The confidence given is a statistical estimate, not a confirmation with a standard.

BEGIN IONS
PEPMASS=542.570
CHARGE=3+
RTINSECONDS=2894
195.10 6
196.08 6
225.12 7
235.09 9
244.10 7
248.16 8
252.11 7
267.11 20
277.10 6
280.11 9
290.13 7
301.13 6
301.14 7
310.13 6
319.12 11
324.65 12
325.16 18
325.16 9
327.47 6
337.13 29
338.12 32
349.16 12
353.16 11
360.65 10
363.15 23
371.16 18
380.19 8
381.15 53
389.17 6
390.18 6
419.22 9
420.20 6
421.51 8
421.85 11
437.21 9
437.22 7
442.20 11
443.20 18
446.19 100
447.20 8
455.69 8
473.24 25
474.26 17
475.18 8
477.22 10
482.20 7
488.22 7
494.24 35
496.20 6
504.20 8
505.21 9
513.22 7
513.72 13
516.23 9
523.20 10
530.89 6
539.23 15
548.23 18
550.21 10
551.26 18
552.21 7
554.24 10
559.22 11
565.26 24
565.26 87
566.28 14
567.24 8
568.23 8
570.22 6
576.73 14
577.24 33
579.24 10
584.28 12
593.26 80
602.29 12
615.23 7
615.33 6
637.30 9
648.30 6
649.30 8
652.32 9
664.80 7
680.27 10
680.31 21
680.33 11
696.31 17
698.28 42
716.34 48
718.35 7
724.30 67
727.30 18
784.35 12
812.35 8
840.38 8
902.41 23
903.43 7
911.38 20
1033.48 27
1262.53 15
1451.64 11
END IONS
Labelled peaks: 473.24 [y4], 602.29 [y5 +E], 716.34 [y6 +N], 902.41 [y7 +W], 1033.48 [y8 +M], 252.11 [b2 +HN], 389.17 [b3 +H], 446.19 [b4 +G], 593.26 [b5 +F], 724.30 [b6 +M], 455.69 [b7(2+) +W], 577.24 [b9(2+) +NE], 584.28 [y5-H2O], 443.20 [y7-NH3(2+)], 371.16 [b3-H2O], 504.20 [b8-NH3(2+)], 568.23 [b9-H2O(2+)], 565.26 [a5], 696.31 [a6], 380.19 [EHL internal], 381.15 [NEH internal], 437.21 [EHLG internal], 494.24 [NEHL internal], 579.24 [FMWN internal]
Match: HNHGFMWNEHLGF
Estimated confidence: firm
Modifications: none; Monoisotopic mass: 1624.6994 Da; Share of listed intensity explained: 46%; Cleavages seen: 8 of 12; Specificity: one end was not made by the enzyme

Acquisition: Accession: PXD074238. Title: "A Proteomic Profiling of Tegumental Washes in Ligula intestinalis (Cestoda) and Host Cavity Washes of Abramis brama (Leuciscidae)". Recorded for this sample: extract: PBS wash with protease inhibitors. Protease used: trypsin. Analysis was carried out on timsTOF Pro.